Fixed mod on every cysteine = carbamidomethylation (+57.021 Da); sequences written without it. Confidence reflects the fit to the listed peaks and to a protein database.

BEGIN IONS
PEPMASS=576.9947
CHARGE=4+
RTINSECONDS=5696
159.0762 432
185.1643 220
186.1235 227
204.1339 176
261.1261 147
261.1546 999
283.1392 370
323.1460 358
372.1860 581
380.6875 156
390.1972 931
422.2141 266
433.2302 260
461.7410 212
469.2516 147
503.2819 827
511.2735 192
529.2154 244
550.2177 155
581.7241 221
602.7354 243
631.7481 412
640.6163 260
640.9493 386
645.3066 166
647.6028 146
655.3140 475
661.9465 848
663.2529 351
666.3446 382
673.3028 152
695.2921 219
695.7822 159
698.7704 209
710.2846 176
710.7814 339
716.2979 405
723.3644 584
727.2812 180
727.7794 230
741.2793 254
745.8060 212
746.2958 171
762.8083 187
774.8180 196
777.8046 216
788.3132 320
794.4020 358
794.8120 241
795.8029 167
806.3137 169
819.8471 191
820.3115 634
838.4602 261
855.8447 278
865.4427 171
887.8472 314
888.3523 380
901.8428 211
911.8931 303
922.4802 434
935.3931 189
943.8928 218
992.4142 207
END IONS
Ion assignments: -
Match: no reliable match
Precursor neutral mass: 2303.950 Da

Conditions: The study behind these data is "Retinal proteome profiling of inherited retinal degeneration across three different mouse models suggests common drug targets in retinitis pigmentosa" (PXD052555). Species sampled: Mus musculus. Sample details: material: retina; genotype: Pde6b rd10 homozygous; health: retinitis pigmentosa model; time: postnatal day 38; setting: dark rearing to postnatal day 28, then cyclic light rearing for 9 days; sex: male. The sample was digested using trypsin. For these measurements the instrument was Q Exactive and fragmentation was done by HCD.